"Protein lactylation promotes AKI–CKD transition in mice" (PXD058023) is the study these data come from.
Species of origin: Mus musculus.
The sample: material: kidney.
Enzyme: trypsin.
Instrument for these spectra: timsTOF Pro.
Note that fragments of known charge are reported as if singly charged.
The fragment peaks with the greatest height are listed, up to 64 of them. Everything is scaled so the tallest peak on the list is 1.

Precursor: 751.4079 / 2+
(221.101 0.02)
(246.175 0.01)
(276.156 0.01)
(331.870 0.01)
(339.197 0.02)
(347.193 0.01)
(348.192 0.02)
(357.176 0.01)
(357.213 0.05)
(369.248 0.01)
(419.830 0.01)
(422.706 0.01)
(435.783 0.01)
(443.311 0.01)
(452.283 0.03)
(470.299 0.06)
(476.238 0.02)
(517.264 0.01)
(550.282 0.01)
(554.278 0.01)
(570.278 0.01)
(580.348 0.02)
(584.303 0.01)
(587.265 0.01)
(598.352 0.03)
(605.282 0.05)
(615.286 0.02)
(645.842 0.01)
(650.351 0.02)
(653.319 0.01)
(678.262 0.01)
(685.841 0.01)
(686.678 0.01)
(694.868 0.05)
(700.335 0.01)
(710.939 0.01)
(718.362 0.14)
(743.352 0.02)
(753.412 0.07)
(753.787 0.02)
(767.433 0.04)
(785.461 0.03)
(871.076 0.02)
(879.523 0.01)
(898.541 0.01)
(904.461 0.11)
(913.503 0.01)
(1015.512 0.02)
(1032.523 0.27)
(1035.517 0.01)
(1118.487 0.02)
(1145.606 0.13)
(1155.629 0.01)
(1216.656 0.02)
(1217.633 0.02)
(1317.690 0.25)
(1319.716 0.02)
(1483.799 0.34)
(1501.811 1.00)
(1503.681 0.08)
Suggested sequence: LATALQK[Carboxymethyl]LEEAEK
Posterior probability: 0.75
Alternatives: nothing close
Measured neutral mass: 1500.801 Da
Interpreted peaks:
1501.811 parent+
1032.523 y8+
1317.690 y11+
718.362 y6+
1145.606 y9+
904.461 y7+
470.299 b5+
605.282 y5+
357.213 b4+
694.868 y12++
767.433 b7-NH3+
598.352 b6+
452.283 b5-H2O+
476.238 y4+
1216.656 y10+
580.348 b6-H2O+
650.351 y11-H2O++
1155.629 b10+
587.265 y5-H2O+
879.523 b8-H2O+
347.193 y3+
276.156 y2+